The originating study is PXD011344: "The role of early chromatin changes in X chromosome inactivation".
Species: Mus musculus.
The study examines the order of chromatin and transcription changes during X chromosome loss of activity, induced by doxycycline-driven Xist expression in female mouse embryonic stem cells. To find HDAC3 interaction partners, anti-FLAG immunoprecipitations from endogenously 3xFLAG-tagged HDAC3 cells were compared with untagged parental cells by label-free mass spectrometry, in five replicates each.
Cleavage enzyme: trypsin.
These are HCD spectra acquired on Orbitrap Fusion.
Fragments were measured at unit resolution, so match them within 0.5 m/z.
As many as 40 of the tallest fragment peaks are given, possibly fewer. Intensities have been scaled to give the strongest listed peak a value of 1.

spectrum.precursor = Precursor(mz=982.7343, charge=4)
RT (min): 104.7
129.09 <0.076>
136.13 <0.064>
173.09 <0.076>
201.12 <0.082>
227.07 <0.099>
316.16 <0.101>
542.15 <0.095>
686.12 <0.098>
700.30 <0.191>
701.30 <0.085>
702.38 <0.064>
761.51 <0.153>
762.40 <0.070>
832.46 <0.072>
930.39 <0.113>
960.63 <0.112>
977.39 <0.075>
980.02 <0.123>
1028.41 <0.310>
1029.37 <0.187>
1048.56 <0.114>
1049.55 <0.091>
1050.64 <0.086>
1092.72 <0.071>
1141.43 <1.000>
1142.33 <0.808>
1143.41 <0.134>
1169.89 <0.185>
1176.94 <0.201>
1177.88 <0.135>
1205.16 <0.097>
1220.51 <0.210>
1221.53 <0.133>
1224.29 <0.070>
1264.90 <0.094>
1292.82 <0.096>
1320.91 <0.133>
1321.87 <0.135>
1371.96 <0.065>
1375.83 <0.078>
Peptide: AEDPEGTTEQETGGSSAPEPLEVIKEVVSEDGTVVTIK, probability 90%
Molecular formula: C166H271N41O68
Precursor mass error: +1.9 ppm
Explained intensity: 53%
Cleavages seen: 14 of 37
Taxon: Mus musculus
Peak identities: [(129.09, "y1-H2O"), (173.09, "a2"), (201.12, "b2"), (316.16, "b3"), (542.15, "b5"), (686.12, "y19^3"), (700.30, "b7"), (701.30, "b7 M+1"), (832.46, "y8"), (930.39, "b9"), (1028.41, "y19^2"), (1048.56, "y10"), (1049.55, "y10 M+1"), (1092.72, "y20^2"), (1141.43, "y21^2"), (1176.94, "y22^2"), (1205.16, "y35^3"), (1220.51, "y23^2"), (1320.91, "y26^2"), (1375.83, "y13")]